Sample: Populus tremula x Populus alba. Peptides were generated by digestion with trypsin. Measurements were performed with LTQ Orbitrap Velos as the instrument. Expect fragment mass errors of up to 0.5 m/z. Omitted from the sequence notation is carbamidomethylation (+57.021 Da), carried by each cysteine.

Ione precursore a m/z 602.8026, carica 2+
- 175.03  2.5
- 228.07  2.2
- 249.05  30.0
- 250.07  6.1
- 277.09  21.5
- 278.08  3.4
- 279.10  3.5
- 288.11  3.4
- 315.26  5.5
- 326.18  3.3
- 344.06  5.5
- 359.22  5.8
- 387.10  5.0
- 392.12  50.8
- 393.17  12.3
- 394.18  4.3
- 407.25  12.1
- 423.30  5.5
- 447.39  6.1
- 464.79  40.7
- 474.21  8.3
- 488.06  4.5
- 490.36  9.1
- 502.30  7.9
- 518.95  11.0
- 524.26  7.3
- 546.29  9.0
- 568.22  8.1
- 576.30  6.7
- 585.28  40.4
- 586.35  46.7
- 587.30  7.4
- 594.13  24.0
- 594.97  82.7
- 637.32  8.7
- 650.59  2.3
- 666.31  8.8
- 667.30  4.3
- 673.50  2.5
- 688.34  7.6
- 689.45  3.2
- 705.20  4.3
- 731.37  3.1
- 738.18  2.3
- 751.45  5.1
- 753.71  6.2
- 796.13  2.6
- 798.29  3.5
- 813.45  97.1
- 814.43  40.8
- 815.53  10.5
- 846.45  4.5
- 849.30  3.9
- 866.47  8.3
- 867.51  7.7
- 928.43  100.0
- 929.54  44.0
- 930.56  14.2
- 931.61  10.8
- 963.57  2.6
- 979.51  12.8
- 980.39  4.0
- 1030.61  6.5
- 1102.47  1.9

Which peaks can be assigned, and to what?
175.03 is y1; 288.11 is y2; 359.22 is y3; 474.21 is y4; 813.45 is y7; 407.25 is y7++; 928.43 is y8; 464.79 is y8++; 546.29 is y9++; 277.09 is b2; 392.12 is b3; 731.37 is b6; 846.45 is b7; 249.05 is a2; 585.28 is y5-NH3 or b5-H2O; 393.17 is b3 isotope; 814.43 is y7 isotope; 929.54 is y8 isotope

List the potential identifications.
LYDPNQDALR
How sure: firm, 99%

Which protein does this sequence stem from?
glucan endo-1,3-beta-D-glucosidase (POPTR_016G057600, B9II92, Populus trichocarpa), residues 64 to 73 (not unique: other genes encoding it, 12).

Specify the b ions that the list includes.
b2, b3, b6 and b7.

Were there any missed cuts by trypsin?
None were missed.

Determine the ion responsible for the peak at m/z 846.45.
What appears at m/z 846.45 is b7, namely the first 7 residues (LYDPNQD), charge 1+.